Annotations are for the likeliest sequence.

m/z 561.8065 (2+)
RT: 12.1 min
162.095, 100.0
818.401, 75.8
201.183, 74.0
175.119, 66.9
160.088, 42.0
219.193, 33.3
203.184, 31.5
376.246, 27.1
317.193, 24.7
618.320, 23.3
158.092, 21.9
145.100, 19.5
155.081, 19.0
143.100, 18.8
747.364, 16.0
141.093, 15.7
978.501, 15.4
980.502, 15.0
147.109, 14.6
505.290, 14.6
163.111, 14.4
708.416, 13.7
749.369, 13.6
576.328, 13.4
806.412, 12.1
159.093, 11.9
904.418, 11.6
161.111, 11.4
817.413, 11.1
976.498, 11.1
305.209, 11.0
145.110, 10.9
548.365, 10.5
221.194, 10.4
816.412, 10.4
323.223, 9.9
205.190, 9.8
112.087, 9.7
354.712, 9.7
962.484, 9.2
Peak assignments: y1 175.12, y3 317.19, y6 618.32, y7 747.36, b1 376.25, b2 505.29, b3 576.33, b5 806.41, y1-NH3 158.09, imm R-NH3 112.09
Best candidate: (+304.21)-AEATEAAR (very high, 99%)
Formula: C39[13C]7H79N14[15N]O17
Precursor mass error: +0.1 ppm
Backbone bonds with an ion: 5 of 7
Precursor neutral mass: 1121.598 Da

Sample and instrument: Biological source: Homo sapiens. Sample conditions: material: uterosacral ligament connective tissue. Protease used: trypsin. Tandem mass spectra were obtained on Q Exactive.